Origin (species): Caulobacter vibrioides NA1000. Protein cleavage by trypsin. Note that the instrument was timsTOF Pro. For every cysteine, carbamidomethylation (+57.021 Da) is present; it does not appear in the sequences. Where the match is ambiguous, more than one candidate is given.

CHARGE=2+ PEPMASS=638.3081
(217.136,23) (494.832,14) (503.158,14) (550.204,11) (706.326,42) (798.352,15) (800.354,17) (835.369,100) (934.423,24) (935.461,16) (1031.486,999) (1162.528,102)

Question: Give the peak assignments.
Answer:
1031.486,y9
1162.528,y10
835.369,y7
706.326,y6
934.423,y8
217.136,a2
503.158,internal-EDEE

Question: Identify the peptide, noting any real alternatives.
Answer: IMPVEDEEVSK (99%)

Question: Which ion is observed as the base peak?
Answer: m/z 1031.486 represents y9, namely the last 9 residues (PVEDEEVSK), charge 1+.

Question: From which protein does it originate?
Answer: Dihydrolipoyl dehydrogenase (CCNA_01805, A0A0H3C955), residues 213 to 223.

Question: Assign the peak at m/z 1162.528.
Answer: m/z 1162.528 is assigned as y10, that is, the last 10 residues (MPVEDEEVSK), charge 1+.

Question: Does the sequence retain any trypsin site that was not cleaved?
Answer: Missed sites: 0.